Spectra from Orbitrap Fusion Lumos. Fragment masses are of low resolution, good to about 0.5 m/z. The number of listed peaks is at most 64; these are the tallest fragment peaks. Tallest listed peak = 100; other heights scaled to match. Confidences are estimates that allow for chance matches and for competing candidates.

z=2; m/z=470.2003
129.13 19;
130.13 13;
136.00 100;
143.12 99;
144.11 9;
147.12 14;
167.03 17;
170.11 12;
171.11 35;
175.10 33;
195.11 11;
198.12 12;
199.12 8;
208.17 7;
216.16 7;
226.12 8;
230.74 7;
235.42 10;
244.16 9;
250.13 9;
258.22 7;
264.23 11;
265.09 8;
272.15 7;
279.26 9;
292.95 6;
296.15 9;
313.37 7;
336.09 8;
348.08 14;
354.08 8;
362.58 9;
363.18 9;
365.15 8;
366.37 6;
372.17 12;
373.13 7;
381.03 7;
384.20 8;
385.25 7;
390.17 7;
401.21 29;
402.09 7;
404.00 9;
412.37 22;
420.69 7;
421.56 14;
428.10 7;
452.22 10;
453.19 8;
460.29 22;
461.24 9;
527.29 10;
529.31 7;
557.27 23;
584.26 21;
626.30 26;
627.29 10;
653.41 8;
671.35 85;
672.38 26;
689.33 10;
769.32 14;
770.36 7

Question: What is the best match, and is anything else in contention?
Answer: AVSGGS(ph)PER - 0.99

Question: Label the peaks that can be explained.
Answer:
a2 143.12
b2 171.11
y1 175.10
b3 258.22
b5-H2O 354.08
b5 372.17
y3-NH3 384.20
y3 401.21
y3 13C 402.09
y5-H3PO4 527.29
y6-H3PO4 584.26
y7-H3PO4 671.35
y7-H3PO4 13C 672.38
y7 769.32

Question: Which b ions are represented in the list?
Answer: b2, b3 and b5.

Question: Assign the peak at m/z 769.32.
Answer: m/z 769.32 is labelled y7, which refers to the last 7 residues (SGGSPER), charge 1+.

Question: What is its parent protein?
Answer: Coiled-coil domain-containing protein 120 (Ccdc120, A2AEV7), residues 248 to 256.

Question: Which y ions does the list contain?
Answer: y1, y3 and y7.